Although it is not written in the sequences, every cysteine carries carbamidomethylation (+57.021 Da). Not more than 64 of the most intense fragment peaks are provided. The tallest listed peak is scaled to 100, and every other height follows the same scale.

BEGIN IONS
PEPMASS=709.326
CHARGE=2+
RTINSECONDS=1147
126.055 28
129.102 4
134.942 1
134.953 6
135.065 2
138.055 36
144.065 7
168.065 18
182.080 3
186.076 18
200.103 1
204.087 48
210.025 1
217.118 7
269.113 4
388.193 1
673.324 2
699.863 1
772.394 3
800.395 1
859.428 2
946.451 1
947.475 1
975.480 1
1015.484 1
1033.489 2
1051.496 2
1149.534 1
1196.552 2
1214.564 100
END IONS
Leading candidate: SRGSPSTVSSSY and O-linked sugar of composition HexNAc1 (+203.079 Da), position not fixed by the fragments
Assignment confidence: 90%
Next best: n/a
Precursor neutral mass: 1416.637 Da
Peak identities: 182.080 -> y1; 269.113 -> y2; 388.193 -> b4; 673.324 -> b7; 772.394 -> b8; 859.428 -> b9; 946.451 -> b10; 1033.489 -> b11; 1015.484 -> b11-H2O; 138.055 -> ox HexNAc fragment; 144.065 -> ox HexNAc fragment; 168.065 -> ox HexNAc-2H2O; 186.076 -> ox HexNAc-H2O; 204.087 -> ox HexNAc; 1214.564 -> Y0

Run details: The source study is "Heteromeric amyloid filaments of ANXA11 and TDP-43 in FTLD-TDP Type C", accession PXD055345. Derived from Homo sapiens. Sample details: material: prefrontal cortex, sarkosyl-insoluble filament extract; clinical group: FTLD-TDP type C; extract: sarkosyl-insoluble, chymotrypsin digest; fraction: 1. Digestion protease: chymotrypsin. Acquisition details: instrument Q Exactive Plus, fragmentation HCD.